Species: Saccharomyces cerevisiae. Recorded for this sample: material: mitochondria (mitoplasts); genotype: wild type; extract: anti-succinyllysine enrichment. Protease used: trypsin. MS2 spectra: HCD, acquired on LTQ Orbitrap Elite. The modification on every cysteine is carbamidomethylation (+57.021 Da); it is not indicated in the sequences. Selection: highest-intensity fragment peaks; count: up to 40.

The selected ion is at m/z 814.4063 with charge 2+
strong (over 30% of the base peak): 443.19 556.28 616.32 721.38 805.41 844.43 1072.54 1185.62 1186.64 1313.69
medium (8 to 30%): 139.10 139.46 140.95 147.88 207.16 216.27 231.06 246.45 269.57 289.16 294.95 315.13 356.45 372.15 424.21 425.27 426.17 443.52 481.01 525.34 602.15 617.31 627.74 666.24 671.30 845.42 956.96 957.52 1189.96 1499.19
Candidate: GEQGAIDIK(succ)GGNVNR (confidence 0.99)
Molecular formula: C66H110N22O26 | Calculated monoisotopic mass: 1626.7962 Da | Cleavages seen: 9 of 14 | Protein: Small ribosomal subunit protein mS35 (RSM24, Q03976) | Location: 111-125 | Organism: Saccharomyces cerevisiae
Labelled peaks: y2+ at 289.16, b3+ at 315.13, b4+ at 372.15, b5-NH3+ at 426.17, b5+ at 443.19, b6+ at 556.28, y6+ at 616.32, b7+ at 671.30, y13++ at 721.38, p-H2O++ at 805.41, y7+ at 844.43, y8+ at 957.52, y9+ at 1072.54, y10+ at 1185.62, y12+ at 1313.69